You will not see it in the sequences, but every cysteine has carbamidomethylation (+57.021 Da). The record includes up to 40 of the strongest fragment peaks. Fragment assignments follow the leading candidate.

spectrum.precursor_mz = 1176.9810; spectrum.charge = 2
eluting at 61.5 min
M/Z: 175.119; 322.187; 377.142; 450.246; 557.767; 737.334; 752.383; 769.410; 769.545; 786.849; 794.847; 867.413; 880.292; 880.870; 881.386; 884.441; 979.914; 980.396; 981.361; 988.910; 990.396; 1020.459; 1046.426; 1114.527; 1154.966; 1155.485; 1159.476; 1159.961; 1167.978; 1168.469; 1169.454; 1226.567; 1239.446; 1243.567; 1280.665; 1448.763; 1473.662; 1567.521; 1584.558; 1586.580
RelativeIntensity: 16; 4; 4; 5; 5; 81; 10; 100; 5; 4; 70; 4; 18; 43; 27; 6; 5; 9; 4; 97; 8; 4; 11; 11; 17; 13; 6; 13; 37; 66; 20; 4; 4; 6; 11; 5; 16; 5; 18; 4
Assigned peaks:
175.119: y(1)+
322.187: y(2)+
450.246: y(3)+
769.410: y(5)+
884.441: y(6)+
1114.527: y(8)+
1243.567: y(9)+
1473.662: y(11)+
737.334: y(11)++
794.847: y(12)++
880.870: y(14)++
988.910: y(16)++
1046.426: y(17)++
377.142: b(3)+
880.292: b(8)+
1584.558: b(14)+
752.383: y(5)-NH3+
867.413: y(6)-NH3+
980.396: y(16)-NH3++
1567.521: b(14)-NH3+
1167.978: parent-H2O++
1168.469: parent-NH3++
Ranked matches:
1. FNDSEGDDTEETEDYRQFR: 99%
Modifications: none
Error: +2.6 ppm
Species: Homo sapiens
Precursor neutral mass: 2351.947 Da
Residues the ladder does not order: F1-N2, S4-E5, G6-D7, T9-E10, T12-E13, Y15-R16

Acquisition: Material from Homo sapiens was analysed. Recorded for this sample: strain: HEK293T; material: cells. The enzyme used for digestion was trypsin. Fragmentation | HCD.